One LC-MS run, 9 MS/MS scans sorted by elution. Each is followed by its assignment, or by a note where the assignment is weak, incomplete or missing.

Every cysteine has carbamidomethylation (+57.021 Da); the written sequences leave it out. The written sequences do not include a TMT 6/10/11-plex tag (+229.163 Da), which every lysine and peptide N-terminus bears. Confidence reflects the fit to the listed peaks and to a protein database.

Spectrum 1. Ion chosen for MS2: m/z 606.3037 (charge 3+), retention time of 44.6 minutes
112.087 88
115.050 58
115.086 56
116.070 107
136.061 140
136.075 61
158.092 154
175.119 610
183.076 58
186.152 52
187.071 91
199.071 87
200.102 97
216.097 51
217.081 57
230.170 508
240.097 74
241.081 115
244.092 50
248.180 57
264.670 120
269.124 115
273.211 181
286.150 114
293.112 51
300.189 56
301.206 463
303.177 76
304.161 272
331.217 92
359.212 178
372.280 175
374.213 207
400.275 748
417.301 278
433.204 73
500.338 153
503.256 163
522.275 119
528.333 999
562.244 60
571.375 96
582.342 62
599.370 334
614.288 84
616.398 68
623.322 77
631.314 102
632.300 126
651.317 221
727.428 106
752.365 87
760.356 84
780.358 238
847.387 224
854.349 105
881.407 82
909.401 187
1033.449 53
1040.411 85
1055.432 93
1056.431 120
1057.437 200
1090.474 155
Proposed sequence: AVQAQGGESQ[Deamidated]QEAQR
Estimated confidence: toss-up, 55%
Other contenders: AVQAQGGESQQ[Deamidated]EAQR [toss-up, 45%]
The doubt is over which residue is modified.
Peak annotations (best match): 112.087: imm R-NH3, 115.050: int(GG), 158.092: y1-NH3, 175.119: y1, 187.071: int(GE), 199.071: int(ES-H2O), 200.102: int(QA), 217.081: int(ES), 230.170: cleaved tag, 244.092: int(GGE), 273.211: a1, 286.150: y2-NH3, 301.206: b1, 303.177: y2, 372.280: a2, 374.213: y3, 400.275: b2, 500.338: a3, 503.256: y4, 528.333: b3, 571.375: a4, 582.342: b4-NH3, 599.370: b4, 614.288: y5-NH3, 631.314: y5, 727.428: b5, 760.356: y6, 847.387: y7, 1033.449: y9, 1090.474: y10

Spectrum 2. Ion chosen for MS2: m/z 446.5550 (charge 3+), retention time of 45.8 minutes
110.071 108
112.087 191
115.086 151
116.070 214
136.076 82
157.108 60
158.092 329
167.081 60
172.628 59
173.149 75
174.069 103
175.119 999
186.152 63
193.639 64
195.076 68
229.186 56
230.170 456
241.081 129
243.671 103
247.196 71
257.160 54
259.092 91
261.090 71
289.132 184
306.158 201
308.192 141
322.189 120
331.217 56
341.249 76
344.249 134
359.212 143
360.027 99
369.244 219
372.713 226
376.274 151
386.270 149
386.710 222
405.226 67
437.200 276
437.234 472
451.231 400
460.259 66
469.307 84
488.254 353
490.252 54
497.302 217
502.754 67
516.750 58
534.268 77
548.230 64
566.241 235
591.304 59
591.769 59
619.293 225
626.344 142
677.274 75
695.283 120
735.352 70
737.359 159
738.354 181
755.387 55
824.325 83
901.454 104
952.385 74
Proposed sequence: RQQ[Deamidated]EEMMR
Estimated confidence: very likely, 95%
Chemical formula: C50[13C]4H93N16[15N]O18S2 | Precursor error: +0.1 ppm | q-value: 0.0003 | Residues whose order the peaks leave open: none
Peak annotations: 112.087: imm R-NH3, 157.108: y1-H2O, 158.092: y1-NH3, 175.119: y1, 193.639: b1(2+), 230.170: cleaved tag, 241.081: int(Q[Deamidated]E-H2O), 259.092: int(Q[Deamidated]E), 261.090: int(EM), 289.132: y2-NH3, 306.158: y2, 322.189: b3(2+), 386.270: b1, 386.710: b4(2+), 437.200: y3, 451.231: b5(2+), 497.302: b2-NH3, 516.750: b6(2+), 548.230: y4-H2O, 566.241: y4, 626.344: b3-NH3, 677.274: y5-H2O, 695.283: y5, 755.387: b4-NH3, 824.325: y6, 901.454: b5, 952.385: y7

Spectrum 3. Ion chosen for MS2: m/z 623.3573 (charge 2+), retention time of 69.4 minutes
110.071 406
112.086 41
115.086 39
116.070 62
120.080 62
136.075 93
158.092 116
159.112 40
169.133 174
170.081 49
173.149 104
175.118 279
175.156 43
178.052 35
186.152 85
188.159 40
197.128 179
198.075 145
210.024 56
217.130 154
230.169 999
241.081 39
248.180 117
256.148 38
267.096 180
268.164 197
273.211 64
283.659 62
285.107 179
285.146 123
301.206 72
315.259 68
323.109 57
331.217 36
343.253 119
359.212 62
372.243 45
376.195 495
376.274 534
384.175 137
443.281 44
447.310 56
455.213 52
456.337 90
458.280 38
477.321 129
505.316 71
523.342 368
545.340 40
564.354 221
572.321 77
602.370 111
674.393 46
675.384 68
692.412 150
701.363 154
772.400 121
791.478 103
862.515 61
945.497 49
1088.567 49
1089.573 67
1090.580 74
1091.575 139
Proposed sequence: AAAEQ[Deamidated]AISVR
Estimated confidence: likely, 70%
Peak annotations: 112.086: imm R-NH3, 158.092: y1-NH3, 175.118: y1, 230.169: cleaved tag, 273.211: a1, 301.206: b1, 372.243: b2, 443.281: b3, 545.340: y5, 572.321: b4, 701.363: b5, 772.400: b6, 945.497: y9

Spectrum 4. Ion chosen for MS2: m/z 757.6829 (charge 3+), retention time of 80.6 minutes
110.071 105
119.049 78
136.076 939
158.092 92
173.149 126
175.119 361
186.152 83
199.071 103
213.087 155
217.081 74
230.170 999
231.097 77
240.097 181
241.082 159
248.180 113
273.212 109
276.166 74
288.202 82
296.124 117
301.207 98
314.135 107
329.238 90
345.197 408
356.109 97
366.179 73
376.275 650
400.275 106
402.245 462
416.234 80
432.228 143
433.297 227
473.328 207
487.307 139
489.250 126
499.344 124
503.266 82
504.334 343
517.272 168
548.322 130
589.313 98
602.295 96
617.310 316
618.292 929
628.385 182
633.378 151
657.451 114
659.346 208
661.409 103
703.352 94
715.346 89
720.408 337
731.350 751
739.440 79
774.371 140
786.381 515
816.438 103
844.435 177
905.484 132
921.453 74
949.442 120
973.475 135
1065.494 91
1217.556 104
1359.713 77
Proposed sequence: GESDPAYQQ[Deamidated]YQDAAN[Deamidated]NLR
Estimated confidence: toss-up, 45%
Other contenders: GESDPAYQ[Deamidated]QYQDAAN[Deamidated]NLR [toss-up, 45%]
The doubt is over which residue is modified.
Peak annotations (best match): 136.076: imm Y, 158.092: y1-NH3, 175.119: y1, 230.170: cleaved tag, 288.202: y2, 402.245: y3, 416.234: b2, 503.266: b3, 517.272: y4, 618.292: b4, 659.346: y6, 715.346: b5, 774.371: y7, 786.381: b6, 921.453: a7, 949.442: b7, 1065.494: y9

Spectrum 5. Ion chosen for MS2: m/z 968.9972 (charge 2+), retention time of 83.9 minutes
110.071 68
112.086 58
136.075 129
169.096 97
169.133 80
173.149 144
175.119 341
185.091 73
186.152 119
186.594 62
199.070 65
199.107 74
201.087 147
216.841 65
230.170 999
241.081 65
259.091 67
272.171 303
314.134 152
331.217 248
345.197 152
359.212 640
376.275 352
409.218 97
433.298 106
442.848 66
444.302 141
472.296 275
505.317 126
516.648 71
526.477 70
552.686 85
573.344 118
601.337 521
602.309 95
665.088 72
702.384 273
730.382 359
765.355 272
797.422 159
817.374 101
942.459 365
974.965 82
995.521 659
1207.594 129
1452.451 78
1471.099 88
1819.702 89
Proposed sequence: EIQ[Deamidated]EPDPTYEEK
Estimated confidence: near certain, 99%
Chemical formula: C80[13C]8H135N15[15N]2O31 | Precursor error: +4.1 ppm | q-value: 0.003 | Residues whose order the peaks leave open: P5-D6, P7-T8, Y9-E10
Peak annotations: 136.075: imm Y, 199.107: int(PT), 230.170: cleaved tag, 241.081: int(Q[Deamidated]E-H2O), 259.091: int(Q[Deamidated]E), 314.134: int(DPT), 331.217: a1, 359.212: b1, 376.275: y1, 444.302: a2, 472.296: b2, 505.317: y2, 573.344: a3, 601.337: b3, 702.384: a4, 730.382: b4, 797.422: y4, 942.459: b6, 995.521: y6, 1207.594: y8

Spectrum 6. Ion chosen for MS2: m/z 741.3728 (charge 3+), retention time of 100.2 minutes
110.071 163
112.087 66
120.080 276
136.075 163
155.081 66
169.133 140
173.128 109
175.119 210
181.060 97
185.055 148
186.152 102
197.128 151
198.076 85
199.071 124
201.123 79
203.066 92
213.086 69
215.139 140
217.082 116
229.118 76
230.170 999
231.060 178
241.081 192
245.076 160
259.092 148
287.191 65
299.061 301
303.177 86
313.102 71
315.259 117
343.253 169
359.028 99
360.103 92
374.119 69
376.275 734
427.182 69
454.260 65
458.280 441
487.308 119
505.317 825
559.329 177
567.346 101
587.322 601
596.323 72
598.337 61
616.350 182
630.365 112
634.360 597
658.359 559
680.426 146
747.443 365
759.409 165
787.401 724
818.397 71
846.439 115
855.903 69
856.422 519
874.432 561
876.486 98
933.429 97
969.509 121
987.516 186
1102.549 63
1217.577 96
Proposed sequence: IDEAESLN[Deamidated]DEELEEK
Estimated confidence: very likely, 85%
Other contenders: IDEAESLNDEELEEK selected as M+1 [long shot, 15%]
Deamidation and a 13C precursor both add about 1 Da.
Chemical formula: C88[13C]8H154N18[15N]2O39 | Precursor error: +3.4 ppm | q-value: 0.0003 | Residues whose order the peaks leave open: none
Peak annotations (best match): 173.128: int(SL-CO), 199.071: int(ES-H2O), 201.123: int(SL), 203.066: int(N[Deamidated]D-CO), 217.082: int(ES), 229.118: int(LN[Deamidated]), 230.170: cleaved tag, 231.060: int(N[Deamidated]D), 241.081: int(EE-H2O), 245.076: int(DE), 259.092: int(EE), 315.259: a1, 343.253: b1, 360.103: int(N[Deamidated]DE), 374.119: int(DEE), 376.275: y1, 458.280: b2, 487.308: y2-H2O, 505.317: y2, 559.329: a3, 587.322: b3, 616.350: y3-H2O, 630.365: a4, 634.360: y3, 658.359: b4, 747.443: y4, 759.409: a5, 787.401: b5, 818.397: y12(2+), 846.439: a6, 856.422: b6-H2O, 874.432: b6, 876.486: y5, 969.509: b7-H2O, 987.516: b7, 1102.549: b8, 1217.577: b9

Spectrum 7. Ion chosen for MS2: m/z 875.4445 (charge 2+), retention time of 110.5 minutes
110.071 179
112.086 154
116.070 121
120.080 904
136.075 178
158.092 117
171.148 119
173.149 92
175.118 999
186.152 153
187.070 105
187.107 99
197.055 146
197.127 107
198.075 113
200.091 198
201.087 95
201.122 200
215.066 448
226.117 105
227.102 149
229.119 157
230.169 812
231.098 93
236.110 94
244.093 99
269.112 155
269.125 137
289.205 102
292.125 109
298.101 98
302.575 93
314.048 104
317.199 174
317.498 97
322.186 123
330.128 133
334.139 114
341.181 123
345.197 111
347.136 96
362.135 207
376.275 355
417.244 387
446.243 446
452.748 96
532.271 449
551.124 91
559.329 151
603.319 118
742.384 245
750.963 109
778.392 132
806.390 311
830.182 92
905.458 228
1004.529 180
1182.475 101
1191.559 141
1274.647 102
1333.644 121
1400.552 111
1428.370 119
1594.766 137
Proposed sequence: SQ[Deamidated]LSCVVVDDIER
Estimated confidence: near certain, 99%
Chemical formula: C70[13C]4H125N18[15N]O27S | Precursor error: -4.2 ppm | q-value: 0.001 | Residues whose order the peaks leave open: S4-C5, V8-D9, I11-E12
Peak annotations: 112.086: imm R-NH3, 158.092: y1-NH3, 175.118: y1, 230.169: cleaved tag, 289.205: a1, 317.199: b1, 330.128: int(VDD), 347.136: int(SCV), 417.244: y3, 446.243: b2, 532.271: y4, 559.329: b3, 778.392: a5, 806.390: b5, 905.458: b6, 1004.529: b7, 1191.559: y10, 1333.644: b10

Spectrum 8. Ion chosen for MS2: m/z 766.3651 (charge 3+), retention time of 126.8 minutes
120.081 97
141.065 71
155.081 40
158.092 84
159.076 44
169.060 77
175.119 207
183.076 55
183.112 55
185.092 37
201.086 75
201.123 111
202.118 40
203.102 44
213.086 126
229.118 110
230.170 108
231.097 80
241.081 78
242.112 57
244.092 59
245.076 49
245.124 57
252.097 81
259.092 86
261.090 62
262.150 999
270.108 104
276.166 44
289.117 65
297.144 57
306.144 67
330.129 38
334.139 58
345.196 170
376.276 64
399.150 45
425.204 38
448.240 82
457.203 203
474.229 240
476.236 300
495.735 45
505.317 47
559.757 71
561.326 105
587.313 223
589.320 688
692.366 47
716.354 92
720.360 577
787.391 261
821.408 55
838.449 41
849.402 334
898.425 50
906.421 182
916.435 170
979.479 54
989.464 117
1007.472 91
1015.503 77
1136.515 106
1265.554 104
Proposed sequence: DMLM[Oxidation]EGTEEVEAELPDSR selected as M+1
Estimated confidence: very likely, 90%
Chemical formula: C91[13C]4H155N22[15N]O38S2 | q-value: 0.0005 | Residues whose order the peaks leave open: M4-E9, P15-D16
Peak annotations: 141.065: int(GT-H2O), 158.092: y1-NH3, 159.076: int(GT), 175.119: y1, 183.076: int(EA-H2O), 185.092: int(PD-CO), 201.086: int(EA), 201.123: int(EV-CO), 203.102: int(TE-CO), 213.086: int(PD), 229.118: int(EV), 230.170: cleaved tag, 231.097: int(TE), 241.081: int(EE-H2O), 245.124: y2-NH3, 259.092: int(EE), 262.150: y2, 330.129: int(EAE), 345.196: b1, 448.240: a2, 457.203: y4-NH3, 474.229: y4, 476.236: b2, 561.326: a3, 587.313: y5, 589.320: b3, 716.354: y6, 787.391: y7, 898.425: y8-H2O, 916.435: y8, 1015.503: y9

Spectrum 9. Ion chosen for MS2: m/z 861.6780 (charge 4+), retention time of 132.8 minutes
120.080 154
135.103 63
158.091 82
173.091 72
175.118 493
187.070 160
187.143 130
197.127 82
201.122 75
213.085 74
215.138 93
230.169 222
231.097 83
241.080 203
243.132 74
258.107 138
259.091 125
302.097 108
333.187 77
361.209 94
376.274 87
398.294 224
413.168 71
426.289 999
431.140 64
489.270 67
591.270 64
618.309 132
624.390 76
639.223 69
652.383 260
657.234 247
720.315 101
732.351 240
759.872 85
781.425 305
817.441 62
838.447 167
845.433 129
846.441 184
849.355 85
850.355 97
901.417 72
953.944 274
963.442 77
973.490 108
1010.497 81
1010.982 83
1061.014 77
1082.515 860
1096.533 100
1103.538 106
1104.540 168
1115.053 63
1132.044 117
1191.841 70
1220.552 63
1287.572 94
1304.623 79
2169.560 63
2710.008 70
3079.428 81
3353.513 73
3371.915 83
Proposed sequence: PVPEEGEDVAATISATETLSEEEQEELRR
Estimated confidence: very likely, 90%
Chemical formula: C141[13C]4H236N37[15N]O58 | Precursor error: +1.1 ppm | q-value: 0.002 | Residues whose order the peaks leave open: P1-V2, P3-E4, E7-D8, S14-E17, T18-R28
Peak annotations: 158.091: y1-NH3, 173.091: int(AT), 175.118: y1, 187.070: int(EG), 187.143: int(TI-CO), 197.127: int(VP), 201.122: int(IS), 213.085: int(TE-H2O), 215.138: int(TI), 230.169: cleaved tag, 231.097: int(TE), 241.080: int(EE-H2O), 243.132: int(EL), 258.107: int(EQ), 259.091: int(EE), 302.097: int(GED), 398.294: a2, 413.168: int(PEEG), 426.289: b2, 431.140: int(EGED), 624.390: a4, 652.383: b4, 657.234: int(PEEGED), 759.872: y12(2+), 781.425: b5, 838.447: b6, 953.944: y16(2+), 1010.497: y17(2+), 1061.014: y18(2+), 1082.515: b8, 1096.533: y19(2+), 1132.044: y20(2+), 1287.572: y10-NH3

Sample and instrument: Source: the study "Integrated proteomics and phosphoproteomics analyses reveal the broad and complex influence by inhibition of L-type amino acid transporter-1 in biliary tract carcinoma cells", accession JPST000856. The sample is from Homo sapiens. Sample details: strain: HuCCT1; material: biliary tract cancer cells; extract: whole proteome. Proteins were cut into peptides with trypsin. Recorded on Q Exactive.